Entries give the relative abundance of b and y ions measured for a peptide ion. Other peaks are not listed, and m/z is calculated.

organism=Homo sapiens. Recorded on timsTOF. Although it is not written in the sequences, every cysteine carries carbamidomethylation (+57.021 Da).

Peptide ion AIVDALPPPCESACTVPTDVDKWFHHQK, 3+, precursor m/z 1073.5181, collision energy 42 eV
{1537.755, 12} [y12];
{1375.147, 38} [y23^2];
{1321.646, 41} [b13];
{1318.605, 74} [y22^2];
{1270.078, 34} [y21^2];
{1221.552, 11} [y20^2];
{1125.559, 21} [y8];
{1010.532, 24} [y7];
{882.437, 39} [y6];
{769.381, 31} [y12^2];
{680.398, 23} [b7];
{583.345, 100} [b6];
{549.289, 12} [y4];
{470.261, 65} [b5];
{412.230, 14} [y3];
{399.224, 56} [b4];
{284.197, 45} [b3]

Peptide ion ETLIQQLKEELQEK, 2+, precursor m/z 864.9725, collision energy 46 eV
{1385.763, 87} [y11];
{1272.679, 57} [y10];
{1144.621, 67} [y9];
{903.478, 27} [y7];
{826.467, 83} [b7];
{775.383, 64} [y6];
{713.383, 42} [b6];
{517.298, 59} [y4];
{457.266, 100} [b4];
{404.214, 83} [y3];
{344.182, 52} [b3]

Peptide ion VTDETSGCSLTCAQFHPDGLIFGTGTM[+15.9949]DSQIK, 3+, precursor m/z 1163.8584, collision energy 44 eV
{1320.625, 18} [y24^2];
{1313.641, 39} [y12];
{1277.109, 29} [y23^2];
{1220.567, 64} [y22^2];
{1151.489, 36} [b11];
{1145.509, 71} [b21^2];
{1054.510, 26} [y19^2];
{1050.441, 7} [b10];
{1032.425, 45} [b19^2];
{990.480, 51} [y18^2];
{937.357, 29} [b9];
{897.875, 28} [b16^2];
{850.325, 48} [b8];
{690.294, 38} [b7];
{633.273, 40} [b6];
{600.782, 100} [y11^2];
{546.241, 57} [b5];
{475.287, 19} [y4];
{445.193, 61} [b4]

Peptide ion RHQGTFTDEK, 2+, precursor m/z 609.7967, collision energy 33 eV
{1072.481, 79} [b9];
{943.438, 73} [b8];
{925.426, 60} [y8];
{828.411, 29} [b7];
{727.363, 100} [b6];
{639.298, 75} [y5];
{580.295, 71} [b5];
{492.230, 94} [y4];
{391.182, 86} [y3];
{294.167, 54} [b2];
{276.155, 66} [y2]

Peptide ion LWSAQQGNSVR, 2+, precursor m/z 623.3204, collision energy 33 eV
{1132.549, 30} [y10];
{946.470, 100} [y9];
{885.421, 48} [b8];
{859.438, 64} [y8];
{788.401, 81} [y7];
{660.342, 54} [y6];
{586.298, 24} [b5];
{532.284, 44} [y5];
{475.262, 37} [y4];
{387.203, 36} [b3];
{300.171, 76} [b2];
{274.187, 40} [y2]

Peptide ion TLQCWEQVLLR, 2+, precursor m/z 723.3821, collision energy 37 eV
{1103.567, 16} [y8];
{943.536, 13} [y7];
{757.457, 100} [y6];
{689.308, 46} [b5];
{628.414, 34} [y5];
{500.355, 46} [y4];
{343.198, 49} [b3]

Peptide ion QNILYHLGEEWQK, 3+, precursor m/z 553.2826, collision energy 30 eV
{1302.648, 33} [y10];
{1189.564, 31} [y9];
{889.441, 17} [y7];
{776.357, 69} [y6];
{765.391, 47} [y12^2];
{756.367, 33} [b12^2];
{719.336, 31} [y5];
{708.370, 100} [y11^2];
{692.338, 44} [b11^2];
{651.828, 61} [y10^2];
{595.285, 49} [y9^2];
{590.293, 14} [y4];
{513.754, 58} [y8^2];
{461.251, 49} [y3];
{385.203, 51} [b6^2];
{356.193, 26} [b3];
{243.109, 23} [b2]